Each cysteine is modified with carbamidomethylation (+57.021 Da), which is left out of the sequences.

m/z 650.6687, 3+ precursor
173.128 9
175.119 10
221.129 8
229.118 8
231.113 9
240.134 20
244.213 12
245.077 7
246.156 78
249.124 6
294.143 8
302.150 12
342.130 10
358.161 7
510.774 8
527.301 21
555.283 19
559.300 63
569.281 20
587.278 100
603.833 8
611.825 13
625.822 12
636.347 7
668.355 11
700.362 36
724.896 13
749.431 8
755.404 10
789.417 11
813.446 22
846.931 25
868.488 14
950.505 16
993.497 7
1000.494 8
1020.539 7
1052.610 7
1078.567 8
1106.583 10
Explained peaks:
ion	m/z
y5	587.28
y2	246.16
y6	700.36
y14²⁺	846.93
y7	813.45
b10²⁺	569.28
b3-H2O	240.13
y8	950.51
y12²⁺	724.90
b11²⁺	625.82
y11²⁺	668.36
y13²⁺	789.42
y1	175.12
internal PED	342.13
y5²⁺	294.14
y10²⁺	603.83
b9	1000.49
y9	1078.57
internal LD	229.12
internal DE	245.08
internal LDE	358.16
Peptide: GSLDEIEKQHLIPEDAR (confident)
PTMs: none
Elemental formula: C83H136N24O30
Explained intensity: 64%
Cleavages seen: 12 of 16
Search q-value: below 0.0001

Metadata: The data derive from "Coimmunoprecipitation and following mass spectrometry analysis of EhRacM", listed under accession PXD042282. Sample: Entamoeba histolytica HM-1:IMSS. Experimental condition: strain: HM-1:IMSS; material: trophozoites; genotype: HA-EhRacM overexpression; treatment: DSP crosslinking; medium: BIS medium; extract: anti-HA co-immunoprecipitation eluate. The proteins had been digested by trypsin. Tandem mass spectra were obtained on Orbitrap Fusion Lumos.